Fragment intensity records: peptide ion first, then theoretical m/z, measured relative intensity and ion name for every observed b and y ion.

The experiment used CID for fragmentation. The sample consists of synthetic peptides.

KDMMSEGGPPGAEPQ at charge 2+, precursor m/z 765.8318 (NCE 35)
244.129 / 28 "y2"
373.172 / 4 "y3"
375.170 / 3 "b3"
390.157 / 1 "b7 2+"
444.209 / 1 "y4"
467.194 / 1 "b9 2+"
501.230 / 2 "y5"
506.210 / 7 "b4"
544.231 / 1 "b11 2+"
579.750 / 2 "b12 2+"
593.242 / 5 "b5"
598.283 / 7 "y6"
644.271 / 2 "b13 2+"
692.797 / 17 "b14 2+"
695.336 / 28 "y7"
722.285 / 17 "b6"
752.357 / 7 "y8"
779.306 / 4 "b7"
809.379 / 14 "y9"
836.328 / 25 "b8"
933.380 / 8 "b9"
938.421 / 5 "y10"
1025.453 / 9 "y11"
1030.433 / 4 "b10"
1087.455 / 4 "b11"
1156.494 / 3 "y12"
1158.492 / 19 "b12"
1287.534 / 100 "y13"
1384.587 / 2 "b14"
1402.561 / 1 "y14"

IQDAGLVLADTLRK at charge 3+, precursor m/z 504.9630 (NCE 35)
147.113 / 1 "y1"
208.653 / 5 "y3 2+"
242.150 / 30 "b2"
316.690 / 1 "y5 2+"
357.177 / 7 "b3"
416.298 / 1 "y3"
428.214 / 2 "b4"
485.235 / 1 "b5"
636.370 / 100 "y12 2+"
683.888 / 1 "b13 2+"
697.388 / 4 "b7"
700.399 / 72 "y13 2+"
703.410 / 7 "y6"
810.472 / 1 "b8"
816.494 / 6 "y7"
881.509 / 1 "b9"
915.562 / 2 "y8"
996.536 / 1 "b10"
1028.646 / 1 "y9"
1085.668 / 1 "y10"
1097.584 / 1 "b11"
1156.705 / 1 "y11"
1210.668 / 1 "b12"
1271.732 / 1 "y12"

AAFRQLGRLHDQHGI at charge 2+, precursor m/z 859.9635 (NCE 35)
326.182 / 3 "y3"
446.251 / 3 "b4"
450.762 / 1 "b8 2+"
454.241 / 7 "y4"
516.770 / 5 "y9 2+"
569.268 / 5 "y5"
573.312 / 3 "y10 2+"
574.310 / 1 "b5"
575.833 / 4 "b10 2+"
633.347 / 100 "b11 2+"
687.394 / 11 "b6"
697.376 / 4 "b12 2+"
706.327 / 3 "y6"
744.415 / 19 "b7"
765.905 / 8 "b13 2+"
794.416 / 13 "b14 2+"
819.411 / 6 "y7"
824.445 / 6 "y14 2+"
900.516 / 1 "b8"
975.512 / 1 "y8"
1150.659 / 4 "b10"
1265.686 / 18 "b11"
1273.676 / 2 "y11"

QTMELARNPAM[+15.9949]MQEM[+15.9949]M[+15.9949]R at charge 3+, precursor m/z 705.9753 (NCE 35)
230.114 / 4 "b2"
235.099 / 1 "y3 2+"
299.620 / 3 "y4 2+"
322.154 / 3 "y2"
361.154 / 3 "b3"
363.649 / 1 "y5 2+"
415.713 / 3 "b7 2+"
429.169 / 10 "y6 2+"
469.190 / 18 "y3"
490.197 / 4 "b4"
502.687 / 18 "y7 2+"
521.261 / 2 "b9 2+"
538.206 / 1 "y8 2+"
556.779 / 13 "b10 2+"
586.732 / 63 "y9 2+"
598.232 / 42 "y4"
603.281 / 9 "b5"
630.297 / 16 "b11 2+"
674.318 / 44 "b6"
695.817 / 6 "b12 2+"
721.804 / 45 "y11 2+"
726.291 / 22 "y5"
757.323 / 100 "y12 2+"
759.847 / 11 "b13 2+"
813.865 / 46 "y13 2+"
824.368 / 6 "b14 2+"
830.419 / 5 "b7"
857.331 / 40 "y6"
878.386 / 40 "y14 2+"
897.886 / 4 "b15 2+"
943.906 / 82 "y15 2+"
944.462 / 82 "b8"
971.403 / 7 "b16 2+"
994.430 / 3 "y16 2+"
1004.367 / 43 "y7"
1041.515 / 2 "b9"
1075.404 / 4 "y8"
1112.552 / 2 "b10"
1172.457 / 3 "y9"
1259.587 / 1 "b11"
1286.500 / 2 "y10"